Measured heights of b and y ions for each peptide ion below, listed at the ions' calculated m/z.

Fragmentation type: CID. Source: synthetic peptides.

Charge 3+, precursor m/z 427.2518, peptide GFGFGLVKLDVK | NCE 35
m/z 147.113 intensité 4 y1
m/z 205.097 intensité 9 b2
m/z 246.181 intensité 59 y2
m/z 262.119 intensité 3 b3
m/z 301.697 intensité 1 y5++
m/z 403.732 intensité 1 b8++
m/z 409.187 intensité 6 b4
m/z 436.284 intensité 1 y8++
m/z 474.292 intensité 2 y4
m/z 509.818 intensité 2 y9++
m/z 517.787 intensité 100 b10++
m/z 538.329 intensité 32 y10++
m/z 567.321 intensité 64 b11++
m/z 579.293 intensité 3 b6
m/z 602.387 intensité 2 y5
m/z 678.361 intensité 4 b7
m/z 701.456 intensité 1 y6
m/z 806.456 intensité 2 b8

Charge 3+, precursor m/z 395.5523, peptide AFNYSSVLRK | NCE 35
m/z 219.113 intensité 8 b2
m/z 345.219 intensité 1 y6++
m/z 426.751 intensité 7 y7++
m/z 483.772 intensité 100 y8++
m/z 557.306 intensité 19 y9++

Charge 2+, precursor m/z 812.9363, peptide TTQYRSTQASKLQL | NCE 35
m/z 260.160 intensité 2 y2
m/z 373.245 intensité 4 y3
m/z 483.736 intensité 2 b8++
m/z 494.225 intensité 2 b4
m/z 501.340 intensité 11 y4
m/z 519.254 intensité 2 b9++
m/z 562.770 intensité 1 b10++
m/z 588.372 intensité 13 y5
m/z 626.818 intensité 7 b11++
m/z 647.859 intensité 4 y11++
m/z 650.326 intensité 11 b5
m/z 659.409 intensité 10 y6
m/z 683.360 intensité 100 b12++
m/z 711.889 intensité 10 y12++
m/z 737.358 intensité 6 b6
m/z 747.389 intensité 90 b13++
m/z 762.412 intensité 3 y13++
m/z 787.467 intensité 2 y7
m/z 838.405 intensité 12 b7
m/z 888.515 intensité 2 y8
m/z 966.464 intensité 38 b8
m/z 975.547 intensité 5 y9
m/z 1037.501 intensité 65 b9
m/z 1124.533 intensité 57 b10
m/z 1131.648 intensité 3 y10
m/z 1252.628 intensité 41 b11
m/z 1294.711 intensité 3 y11
m/z 1365.712 intensité 25 b12
m/z 1422.770 intensité 1 y12

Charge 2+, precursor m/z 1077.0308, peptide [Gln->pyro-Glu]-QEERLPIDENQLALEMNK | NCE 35
m/z 392.196 intensité 7 y3
m/z 521.239 intensité 9 y4
m/z 526.226 intensité 10 b4
m/z 595.298 intensité 2 y10++
m/z 634.323 intensité 11 y5
m/z 639.310 intensité 15 b5
m/z 668.312 intensité 15 b11++
m/z 705.360 intensité 14 y6
m/z 724.854 intensité 13 b12++
m/z 736.362 intensité 1 b6
m/z 760.373 intensité 4 b13++
m/z 818.444 intensité 7 y7
m/z 849.446 intensité 24 b7
m/z 881.436 intensité 1 b15++
m/z 892.472 intensité 9 y15++
m/z 946.503 intensité 4 y8
m/z 956.993 intensité 20 y16++
m/z 964.473 intensité 100 b8
m/z 1003.978 intensité 3 b17++
m/z 1060.546 intensité 7 y9
m/z 1093.516 intensité 12 b9
m/z 1189.588 intensité 58 y10
m/z 1207.559 intensité 8 b10
m/z 1304.615 intensité 8 y11
m/z 1335.618 intensité 18 b11
m/z 1448.702 intensité 28 b12
m/z 1514.752 intensité 11 y13
m/z 1519.739 intensité 31 b13
m/z 1627.836 intensité 3 y14
m/z 1632.823 intensité 25 b14
m/z 1761.865 intensité 24 b15
m/z 1892.906 intensité 10 b16

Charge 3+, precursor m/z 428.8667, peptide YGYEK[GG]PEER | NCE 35
m/z 175.119 intensité 3 y1
m/z 221.092 intensité 11 b2
m/z 265.632 intensité 57 y4++
m/z 304.162 intensité 13 y2
m/z 378.172 intensité 35 b5++
m/z 384.155 intensité 5 b3
m/z 386.701 intensité 24 y5++
m/z 433.204 intensité 4 y3
m/z 451.222 intensité 5 y6++
m/z 491.219 intensité 2 b7++
m/z 513.198 intensité 16 b4
m/z 530.257 intensité 100 y4
m/z 532.754 intensité 30 y7++
m/z 561.265 intensité 36 y8++
m/z 755.336 intensité 15 b5
m/z 772.395 intensité 1 y5

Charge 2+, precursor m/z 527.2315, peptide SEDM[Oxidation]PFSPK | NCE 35
m/z 217.082 intensité 33 b2
m/z 244.166 intensité 24 y2
m/z 331.198 intensité 45 y3
m/z 332.109 intensité 19 b3
m/z 361.681 intensité 2 y6++
m/z 419.194 intensité 25 y7++
m/z 478.266 intensité 90 y4
m/z 479.144 intensité 82 b4
m/z 483.715 intensité 7 y8++
m/z 575.319 intensité 74 y5
m/z 576.197 intensité 22 b5
m/z 722.354 intensité 17 y6
m/z 723.265 intensité 25 b6
m/z 810.297 intensité 21 b7
m/z 837.381 intensité 100 y7
m/z 907.350 intensité 6 b8

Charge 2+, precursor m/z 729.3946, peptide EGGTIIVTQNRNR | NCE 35
m/z 289.162 intensité 3 y2
m/z 345.140 intensité 3 b4
m/z 394.710 intensité 8 y6++
m/z 444.244 intensité 6 y7++
m/z 445.263 intensité 2 y3
m/z 458.225 intensité 4 b5
m/z 500.786 intensité 6 y8++
m/z 557.328 intensité 6 y9++
m/z 559.306 intensité 4 y4
m/z 571.309 intensité 3 b6
m/z 585.317 intensité 1 b11++
m/z 607.852 intensité 4 y10++
m/z 636.363 intensité 10 y11++
m/z 642.339 intensité 6 b12++
m/z 664.873 intensité 100 y12++
m/z 670.377 intensité 12 b7
m/z 687.365 intensité 6 y5
m/z 771.425 intensité 38 b8
m/z 788.412 intensité 6 y6
m/z 887.481 intensité 7 y7
m/z 899.483 intensité 2 b9
m/z 1000.565 intensité 4 y8
m/z 1113.649 intensité 1 y9
m/z 1169.627 intensité 6 b11
m/z 1283.670 intensité 15 b12

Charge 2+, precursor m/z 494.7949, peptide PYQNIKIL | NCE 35
m/z 245.186 intensité 18 y2
m/z 261.123 intensité 14 b2
m/z 364.737 intensité 4 y6++
m/z 372.706 intensité 4 b6++
m/z 373.281 intensité 16 y3
m/z 389.182 intensité 14 b3
m/z 429.248 intensité 100 b7++
m/z 446.269 intensité 2 y7++
m/z 486.365 intensité 15 y4
m/z 503.225 intensité 5 b4
m/z 600.408 intensité 13 y5
m/z 616.309 intensité 40 b5
m/z 728.466 intensité 24 y6
m/z 744.404 intensité 34 b6
m/z 857.488 intensité 8 b7
m/z 891.530 intensité 7 y7

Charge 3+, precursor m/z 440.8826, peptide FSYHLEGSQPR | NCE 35
m/z 175.119 intensité 1 y1
m/z 200.619 intensité 2 y3++
m/z 235.108 intensité 11 b2
m/z 244.135 intensité 2 y4++
m/z 268.119 intensité 2 b4++
m/z 272.172 intensité 12 y2
m/z 324.661 intensité 3 b5++
m/z 389.182 intensité 12 b6++
m/z 393.709 intensité 7 y7++
m/z 398.171 intensité 5 b3
m/z 400.230 intensité 6 y3
m/z 417.693 intensité 5 b7++
m/z 461.209 intensité 2 b8++
m/z 462.238 intensité 10 y8++
m/z 487.262 intensité 3 y4
m/z 525.238 intensité 4 b9++
m/z 535.230 intensité 12 b4
m/z 544.284 intensité 68 y5
m/z 587.286 intensité 100 y10++
m/z 648.314 intensité 1 b5
m/z 673.326 intensité 6 y6
m/z 777.357 intensité 1 b6
m/z 786.410 intensité 5 y7

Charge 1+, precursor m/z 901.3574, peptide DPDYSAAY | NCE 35
m/z 328.114 intensité 3 b3
m/z 491.177 intensité 8 b4
m/z 574.251 intensité 1 y5
m/z 578.209 intensité 10 b5
m/z 649.246 intensité 25 b6
m/z 720.284 intensité 100 b7

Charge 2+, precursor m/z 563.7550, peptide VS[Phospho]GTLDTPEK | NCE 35
m/z 267.074 intensité 8 b2
m/z 276.155 intensité 4 y2
m/z 324.096 intensité 2 b3
m/z 373.208 intensité 31 y3
m/z 402.211 intensité 2 y7++
m/z 425.143 intensité 4 b4
m/z 430.722 intensité 1 y8++
m/z 474.256 intensité 100 y4
m/z 514.221 intensité 10 y9++
m/z 538.227 intensité 9 b5
m/z 589.283 intensité 28 y5
m/z 653.254 intensité 37 b6
m/z 702.367 intensité 30 y6
m/z 754.302 intensité 5 b7
m/z 803.415 intensité 3 y7
m/z 851.355 intensité 2 b8
m/z 860.436 intensité 23 y8
m/z 980.397 intensité 9 b9
m/z 1027.434 intensité 9 y9

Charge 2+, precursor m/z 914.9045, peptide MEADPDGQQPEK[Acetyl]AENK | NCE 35
m/z 261.156 intensité 3 y2
m/z 332.127 intensité 2 b3
m/z 390.198 intensité 4 y3
m/z 447.154 intensité 16 b4
m/z 461.235 intensité 13 y4
m/z 585.791 intensité 1 y10++
m/z 631.341 intensité 11 y5
m/z 659.234 intensité 10 b6
m/z 691.831 intensité 100 y12++
m/z 716.256 intensité 4 b7
m/z 749.344 intensité 21 y13++
m/z 760.384 intensité 4 y6
m/z 784.830 intensité 19 b14++
m/z 841.852 intensité 2 b15++
m/z 844.314 intensité 21 b8
m/z 849.384 intensité 2 y15++
m/z 857.436 intensité 99 y7
m/z 972.373 intensité 53 b9
m/z 985.495 intensité 22 y8
m/z 1069.426 intensité 1 b10
m/z 1113.553 intensité 4 y9
m/z 1170.575 intensité 25 y10
m/z 1198.468 intensité 6 b11
m/z 1285.602 intensité 4 y11
m/z 1368.574 intensité 15 b12
m/z 1382.655 intensité 49 y12
m/z 1439.611 intensité 9 b13
m/z 1497.682 intensité 5 y13
m/z 1568.719 intensité 9 y14
m/z 1682.696 intensité 3 b15